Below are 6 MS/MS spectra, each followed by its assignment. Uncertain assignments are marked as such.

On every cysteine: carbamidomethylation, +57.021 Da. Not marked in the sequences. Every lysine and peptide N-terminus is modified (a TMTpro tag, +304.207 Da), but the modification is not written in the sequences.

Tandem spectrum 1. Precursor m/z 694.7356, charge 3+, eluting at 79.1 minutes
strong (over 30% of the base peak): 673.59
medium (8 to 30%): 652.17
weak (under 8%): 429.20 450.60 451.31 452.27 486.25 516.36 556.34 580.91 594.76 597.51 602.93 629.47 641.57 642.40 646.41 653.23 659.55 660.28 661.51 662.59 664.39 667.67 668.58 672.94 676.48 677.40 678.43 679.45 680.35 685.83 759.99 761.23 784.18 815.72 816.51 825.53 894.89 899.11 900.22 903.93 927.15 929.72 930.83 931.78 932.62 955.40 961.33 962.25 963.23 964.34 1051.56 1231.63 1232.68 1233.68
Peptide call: FKM[Oxidation]PEM[Oxidation]NIK
Probability correct: 0.65
Next best: none
Neutral mass: 2081.185 Da
What each peak is: y1+ (451.31) | b5++ (629.47)

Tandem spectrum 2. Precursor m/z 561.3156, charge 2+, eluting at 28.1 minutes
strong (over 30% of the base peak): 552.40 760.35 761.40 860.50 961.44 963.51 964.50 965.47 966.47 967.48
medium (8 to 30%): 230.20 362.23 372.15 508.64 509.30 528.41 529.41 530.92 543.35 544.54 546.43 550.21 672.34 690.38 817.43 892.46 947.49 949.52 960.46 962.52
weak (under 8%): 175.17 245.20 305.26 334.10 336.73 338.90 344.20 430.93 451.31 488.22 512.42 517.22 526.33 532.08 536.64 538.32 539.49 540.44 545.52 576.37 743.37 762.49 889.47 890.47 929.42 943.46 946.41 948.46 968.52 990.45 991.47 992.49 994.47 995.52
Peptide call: GPSGSAVSR
Probability correct: 0.85
Next best: none
Matched intensity: 25%
Cleavages seen: 5 of 8
Neutral mass: 1120.617 Da
What each peak is: y1+ (175.17) | y6+ (576.37) | y8+ (760.35) | b1+ (362.23) | b3+ (546.43) | b5+ (690.38) | b7+ (860.50) | b8+ (947.49) | y2-NH3+ (245.20) | y3-NH3+ (344.20) | b3-H2O+ (528.41) | b5-H2O+ (672.34) | b8-H2O+ (929.42) | p-H2O++ (552.40) | b8+ M+1 (948.46)

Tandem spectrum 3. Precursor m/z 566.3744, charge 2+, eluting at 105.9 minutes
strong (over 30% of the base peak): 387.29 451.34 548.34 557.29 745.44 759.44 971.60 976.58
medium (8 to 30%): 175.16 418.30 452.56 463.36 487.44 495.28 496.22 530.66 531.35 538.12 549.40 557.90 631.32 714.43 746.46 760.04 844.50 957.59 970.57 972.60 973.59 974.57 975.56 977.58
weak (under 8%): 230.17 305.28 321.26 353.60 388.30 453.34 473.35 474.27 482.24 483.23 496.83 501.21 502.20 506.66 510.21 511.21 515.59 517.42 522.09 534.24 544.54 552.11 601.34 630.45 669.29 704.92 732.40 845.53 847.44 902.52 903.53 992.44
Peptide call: LIVDVIR
Probability correct: 0.80
Next best: LVIDVIR - 0.05
Neutral mass: 1130.734 Da
What each peak is for the first candidate: y1+ (175.16) | y3+ (387.29) | y4+ (502.20) | y5+ (601.34) | y6+ (714.43) | b1+ (418.30) | b2+ (531.35) | b3+ (630.45) | b4+ (745.44) | b5+ (844.50) | b6+ (957.59) | p-H2O++ (557.29) | y3+ M+1 (388.30) | b4+ M+1 (746.46) | b5+ M+1 (845.53)

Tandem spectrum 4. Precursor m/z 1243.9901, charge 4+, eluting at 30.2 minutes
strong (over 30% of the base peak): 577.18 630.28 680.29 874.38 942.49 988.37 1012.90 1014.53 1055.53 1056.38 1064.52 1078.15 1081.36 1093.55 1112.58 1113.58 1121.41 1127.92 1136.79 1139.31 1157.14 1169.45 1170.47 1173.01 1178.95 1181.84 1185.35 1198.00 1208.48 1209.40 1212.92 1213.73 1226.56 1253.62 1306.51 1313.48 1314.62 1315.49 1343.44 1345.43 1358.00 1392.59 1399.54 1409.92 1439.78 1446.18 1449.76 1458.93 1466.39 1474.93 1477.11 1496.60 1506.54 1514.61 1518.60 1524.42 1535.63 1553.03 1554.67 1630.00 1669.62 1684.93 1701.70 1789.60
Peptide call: not identified
Neutral mass: 4971.931 Da

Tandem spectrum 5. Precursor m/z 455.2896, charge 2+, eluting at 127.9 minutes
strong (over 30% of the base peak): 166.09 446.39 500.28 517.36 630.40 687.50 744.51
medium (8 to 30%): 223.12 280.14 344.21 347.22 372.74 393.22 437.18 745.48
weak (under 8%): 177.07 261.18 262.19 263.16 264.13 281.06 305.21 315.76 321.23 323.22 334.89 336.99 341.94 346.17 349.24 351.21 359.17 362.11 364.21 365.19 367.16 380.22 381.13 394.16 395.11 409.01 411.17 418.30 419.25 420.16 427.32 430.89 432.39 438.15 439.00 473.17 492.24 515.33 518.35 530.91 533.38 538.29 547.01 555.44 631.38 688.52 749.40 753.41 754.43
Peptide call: unassigned
Neutral mass: 908.565 Da

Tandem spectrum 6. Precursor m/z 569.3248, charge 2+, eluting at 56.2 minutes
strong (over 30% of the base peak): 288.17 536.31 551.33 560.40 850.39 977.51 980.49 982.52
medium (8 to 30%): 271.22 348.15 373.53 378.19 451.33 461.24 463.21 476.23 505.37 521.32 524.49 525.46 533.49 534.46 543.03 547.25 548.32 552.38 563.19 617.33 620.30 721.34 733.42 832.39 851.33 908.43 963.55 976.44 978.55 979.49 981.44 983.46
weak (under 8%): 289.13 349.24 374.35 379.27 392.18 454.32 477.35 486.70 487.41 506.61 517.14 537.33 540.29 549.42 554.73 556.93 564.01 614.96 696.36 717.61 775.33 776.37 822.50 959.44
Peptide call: SEVTELR
Probability correct: 0.70
Next best: SEITDLR - 0.10
Neutral mass: 1136.635 Da
What each peak is for the first candidate: y2+ (288.17) | y5+ (617.33) | b1+ (392.18) | b2+ (521.32) | b3+ (620.30) | b4+ (721.34) | b5+ (850.39) | b6+ (963.55) | b5-H2O+ (832.39) | a5+ (822.50) | p-H2O++ (560.40) | b5+ M+1 (851.33)

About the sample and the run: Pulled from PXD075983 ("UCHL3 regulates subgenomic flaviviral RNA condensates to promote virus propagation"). Origin (species): Homo sapiens. The study asks which host proteins associate with Zika virus subgenomic flaviviral RNA (sfRNA) during infection. HEK293 cells expressing a BoxB-tagged sfRNA or a control RNA motif together with the BASU biotin ligase were infected with Zika virus or mock-infected, and biotinylated proteins were captured on streptavidin and quantified by isobaric-labelled LC-MS/MS. Biotin-labelled proteins captured on streptavidin magnetic beads, eluted by boiling, digested, TMT labelled, peptides fractionated; LC-MS/MS on Q Exactive Orbitrap. Conditions of this sample: strain: HEK293; material: streptavidin pulldown of cell lysate; extract: biotinylated proteins (BASU proximity labelling, streptavidin enrichment); mixed conditions: ZIKV sfRNA-BoxB or control RNA motif, Zika virus or mock infection. Protease used: trypsin. Note that the data were acquired on Q Exactive HF with CID fragmentation. Fragment m/z values are accurate only to about 0.5.